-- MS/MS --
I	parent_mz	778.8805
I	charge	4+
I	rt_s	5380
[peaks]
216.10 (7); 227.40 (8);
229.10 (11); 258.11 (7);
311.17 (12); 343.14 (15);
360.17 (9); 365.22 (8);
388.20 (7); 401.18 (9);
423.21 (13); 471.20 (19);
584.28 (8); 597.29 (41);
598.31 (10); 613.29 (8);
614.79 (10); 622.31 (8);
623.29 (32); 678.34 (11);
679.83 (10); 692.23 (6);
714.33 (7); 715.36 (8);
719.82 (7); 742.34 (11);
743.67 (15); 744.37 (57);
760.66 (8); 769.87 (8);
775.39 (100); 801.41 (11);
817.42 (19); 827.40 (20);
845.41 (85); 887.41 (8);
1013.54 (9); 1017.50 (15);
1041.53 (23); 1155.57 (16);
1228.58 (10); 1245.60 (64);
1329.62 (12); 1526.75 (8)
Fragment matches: {"int(SQ)": 216.10, "int(PM)": 229.10, "int(QE)": 258.11, "int(PVN)": 311.17, "int(PMN)": 343.14, "y8++": 388.20, "b3": 401.18, "b7++": 423.21, "int(PMNQ)": 471.20, "b5": 597.29, "b11-NH3++": 613.29, "y12-NH3++": 614.79, "y12++": 623.29, "y7": 678.34, "y13++": 679.83, "y14++": 715.36, "b6": 744.37, "y8": 775.39, "a7": 817.42, "b7-H2O": 827.40, "b7": 845.41, "a9": 1013.54, "y10": 1017.50, "b9": 1041.53, "b10": 1155.57, "y12-NH3": 1228.58, "y12": 1245.60, "b12": 1329.62, "y15": 1526.75}
Proposed sequence: RDEPVFTPVNSSQEPALPMNQPSQSAGTK - very high, 99%
Modifications: none
Elemental formula: C132H210N38O47S
Monoisotopic mass: 3111.4931 Da
Bonds covered: 14 of 28
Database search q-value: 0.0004
Protein's organism: Streptococcus pneumoniae
Observed mass: 3111.493 Da
Stretches of unproven order: R1-E3, P4-V5, P8-V9, Q13-E14, P18-M19, N20-Q21, S23-K29

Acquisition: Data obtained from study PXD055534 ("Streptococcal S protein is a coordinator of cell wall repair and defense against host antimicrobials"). The sample was prepared from Streptococcus pneumoniae D39. The sample: strain: D39; material: cell lysate; medium: C+Y medium; time: exponential phase (OD600 0.2); extract: GFP-Trap pull-down. Proteolytic enzyme: trypsin. MS instrument: Orbitrap Exploris 480.